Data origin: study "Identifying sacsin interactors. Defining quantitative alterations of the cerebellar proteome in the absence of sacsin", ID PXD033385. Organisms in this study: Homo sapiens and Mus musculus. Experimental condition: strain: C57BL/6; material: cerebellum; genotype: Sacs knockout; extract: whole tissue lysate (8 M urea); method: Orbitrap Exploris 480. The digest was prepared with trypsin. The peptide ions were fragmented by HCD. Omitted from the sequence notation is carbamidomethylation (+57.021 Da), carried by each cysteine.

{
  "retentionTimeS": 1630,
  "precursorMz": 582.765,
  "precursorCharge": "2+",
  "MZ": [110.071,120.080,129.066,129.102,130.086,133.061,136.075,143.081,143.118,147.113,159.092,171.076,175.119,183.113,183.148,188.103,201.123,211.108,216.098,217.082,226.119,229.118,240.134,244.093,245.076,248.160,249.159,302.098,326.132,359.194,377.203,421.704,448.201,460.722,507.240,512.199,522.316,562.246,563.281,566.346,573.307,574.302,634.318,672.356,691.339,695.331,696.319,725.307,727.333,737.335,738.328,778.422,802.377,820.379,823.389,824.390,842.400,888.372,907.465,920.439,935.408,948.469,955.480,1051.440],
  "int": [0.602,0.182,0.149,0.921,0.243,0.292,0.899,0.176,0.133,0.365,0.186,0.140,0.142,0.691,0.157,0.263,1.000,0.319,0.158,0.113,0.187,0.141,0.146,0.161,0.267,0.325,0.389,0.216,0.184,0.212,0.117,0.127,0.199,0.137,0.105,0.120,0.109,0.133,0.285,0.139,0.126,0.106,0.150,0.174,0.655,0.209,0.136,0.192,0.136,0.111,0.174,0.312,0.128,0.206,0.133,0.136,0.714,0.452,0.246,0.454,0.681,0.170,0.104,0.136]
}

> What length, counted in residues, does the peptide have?
Number of residues: 9.

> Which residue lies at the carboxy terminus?
Lysine, i.e. K.

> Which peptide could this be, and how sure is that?
IYYYNADDK [high]

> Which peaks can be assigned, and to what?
{"129.102": "y1-H2O", "130.086": "y1-NH3", "136.075": "imm Y", "147.113": "y1", "249.159": "a2", "448.201": "y4", "562.246": "y5", "725.307": "y6", "888.372": "y7", "1051.440": "y8"}
Probable co-eluting peptide: EVDEGAWETK, charge 2, m/z 582.26; its peaks: b2 229.118, y2 248.160, y3 377.203, y4 563.281, y5 634.318, y6 691.339, y7 820.379, y8 935.408